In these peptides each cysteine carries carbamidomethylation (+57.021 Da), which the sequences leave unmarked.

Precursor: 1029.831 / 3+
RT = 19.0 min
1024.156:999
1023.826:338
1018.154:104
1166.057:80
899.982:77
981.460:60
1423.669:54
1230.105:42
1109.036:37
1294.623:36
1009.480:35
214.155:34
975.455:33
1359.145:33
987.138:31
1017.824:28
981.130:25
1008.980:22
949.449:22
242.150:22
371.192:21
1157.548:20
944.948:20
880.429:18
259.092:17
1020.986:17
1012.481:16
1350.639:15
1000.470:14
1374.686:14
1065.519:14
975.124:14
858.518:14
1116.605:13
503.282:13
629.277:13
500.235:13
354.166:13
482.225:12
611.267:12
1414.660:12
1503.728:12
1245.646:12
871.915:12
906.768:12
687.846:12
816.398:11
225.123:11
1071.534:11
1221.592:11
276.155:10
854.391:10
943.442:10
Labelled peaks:
214.155	a2
225.123	b2-NH3
242.150	b2
259.092	int. EE
276.155	y2
354.166	b3-NH3
371.192	b3
482.225	b4-H2O
500.235	b4
503.282	y4
611.267	b5-H2O
629.277	b5
687.846	y11++
816.398	y13++
854.391	b7-NH3
858.518	y7
871.915	y14-NH3++
880.429	y14++
944.948	y15++
949.449	y23+++
987.138	y24+++
1000.470	y16-NH3++
1008.980	y16++
1009.480	y16++ iso1
1023.826	precursor-H2O+++
1024.156	precursor-NH3+++
1065.519	y17++
1071.534	b9
1109.036	y18++
1116.605	y9
1157.548	y19-NH3++
1166.057	y19++
1221.592	y20-NH3++
1230.105	y20++
1245.646	y10
1294.623	y21++
1350.639	y22-NH3++
1359.145	y22++
1374.686	y11
1414.660	y23-H2O++
1423.669	y23++
1503.728	y12
Top candidate: QLEEEKNSLQEQQEEEEEARKNLEK
Confidence: almost certain, 99%
Chemical formula: C126H207N37O53 | Monoisotopic mass: 3086.4640 Da | Intensity explained: 85% | Backbone bonds with an ion: 19 of 24 | Protein: Myosin-10 (MYH10, P35580) | Protein positions: 1340-1364 | Organism: Homo sapiens | Neutral mass: 3086.471 Da | Order not shown by the fragments: A19-K21, N22-L23, E24-K25

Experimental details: Species sampled: Homo sapiens. Conditions of this sample: strain: HEK293T; material: cells; treatment: control immunoprecipitation. The peptides come from proteins digested with trypsin. The fragments were produced by HCD.